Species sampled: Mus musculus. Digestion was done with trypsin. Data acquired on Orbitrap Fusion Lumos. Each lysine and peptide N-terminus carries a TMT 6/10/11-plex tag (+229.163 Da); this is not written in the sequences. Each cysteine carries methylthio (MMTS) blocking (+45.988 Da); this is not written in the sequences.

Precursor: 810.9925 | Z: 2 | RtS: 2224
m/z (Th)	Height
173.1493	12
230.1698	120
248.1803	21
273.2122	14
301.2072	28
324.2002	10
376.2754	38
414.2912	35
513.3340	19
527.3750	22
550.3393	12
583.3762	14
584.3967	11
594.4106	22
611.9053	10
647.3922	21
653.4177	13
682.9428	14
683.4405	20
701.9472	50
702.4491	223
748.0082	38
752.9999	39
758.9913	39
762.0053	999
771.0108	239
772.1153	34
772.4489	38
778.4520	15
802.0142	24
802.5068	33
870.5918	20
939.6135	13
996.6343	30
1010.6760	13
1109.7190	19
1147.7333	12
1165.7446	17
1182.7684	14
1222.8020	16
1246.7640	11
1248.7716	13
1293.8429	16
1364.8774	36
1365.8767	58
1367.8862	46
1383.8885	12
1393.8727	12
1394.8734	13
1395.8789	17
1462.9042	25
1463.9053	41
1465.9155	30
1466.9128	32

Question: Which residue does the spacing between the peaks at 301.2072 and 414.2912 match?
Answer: Spacing 113.0840 -> leucine or isoleucine (L/I), residue mass 113.0841.

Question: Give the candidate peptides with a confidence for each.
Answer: ALLGS[+79.9663]KHK
Estimated confidence: confident

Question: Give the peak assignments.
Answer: tag ion 230.1698 | a1+ 273.2122 | b1+ 301.2072 | y1+ 376.2754 | b2+ 414.2912 | y2+ 513.3340 | b3+ 527.3750 | b4+ 584.3967 | y7-H3PO4++ 611.9053 | b5-H3PO4+ 653.4177 | precursor-H3PO4++ 762.0053 | y3+ 870.5918 | y4-H3PO4+ 939.6135 | y5-H3PO4+ 996.6343 | b6-H3PO4+ 1010.6760 | y6-H3PO4+ 1109.7190 | b7-H3PO4+ 1147.7333 | y7-H3PO4+ 1222.8020

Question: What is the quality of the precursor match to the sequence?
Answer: The deviation from the calculated m/z of 810.9939 is -1.7 ppm.

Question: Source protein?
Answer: Troponin I, slow skeletal muscle (Tnni1, Q9WUZ5), residues 126 to 133; the same sequence is also encoded elsewhere (other genes: 1).

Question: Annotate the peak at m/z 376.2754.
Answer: It is y1+ at m/z 376.2754: the last residue (K), charge 1+.

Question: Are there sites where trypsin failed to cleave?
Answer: Total missed: 1 (after K6).